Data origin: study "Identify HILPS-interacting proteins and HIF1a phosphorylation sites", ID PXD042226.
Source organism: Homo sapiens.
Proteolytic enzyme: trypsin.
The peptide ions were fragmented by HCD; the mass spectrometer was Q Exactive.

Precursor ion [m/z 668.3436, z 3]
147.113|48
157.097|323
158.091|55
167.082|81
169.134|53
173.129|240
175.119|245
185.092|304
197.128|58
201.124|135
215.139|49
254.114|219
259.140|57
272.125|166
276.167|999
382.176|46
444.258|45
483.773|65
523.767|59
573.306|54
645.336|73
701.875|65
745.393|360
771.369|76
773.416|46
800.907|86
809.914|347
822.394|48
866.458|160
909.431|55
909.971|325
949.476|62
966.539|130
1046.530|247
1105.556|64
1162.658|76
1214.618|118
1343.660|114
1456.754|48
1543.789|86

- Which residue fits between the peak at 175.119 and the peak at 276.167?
  Gap: 101.048 | Match: threonine (T) | Residue mass: 101.048

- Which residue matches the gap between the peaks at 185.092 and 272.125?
  Measured gap 87.033 versus residue mass 87.032: a match to serine (S).

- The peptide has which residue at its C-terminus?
  It is arginine (R).

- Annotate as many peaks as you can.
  {"y1": 175.119, "y2": 276.167, "y9": 949.476, "y10": 1046.530, "y10 2+": 523.767, "y12 2+": 645.336, "y13 2+": 701.875, "y14 2+": 745.393, "y15 2+": 809.914, "y16 2+": 866.458, "y17 2+": 909.971, "b2": 185.092, "b3": 272.125, "y1-NH3": 158.091, "y2-NH3": 259.140, "y15-H2O 2+": 800.907, "b2-H2O": 167.082, "b3-H2O": 254.114, "a2": 157.097, "SL-CO internal": 173.129, "SL internal": 201.124, "SLSR internal": 444.258}

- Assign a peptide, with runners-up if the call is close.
  SPSLESLSRPPSLGFGDTR
Match probability: 99%
Not ruled out: none found

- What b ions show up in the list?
  b2 and b3.

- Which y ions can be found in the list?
  y1, y2, y9, y10, y12, y13, y14, y15, y16 and y17.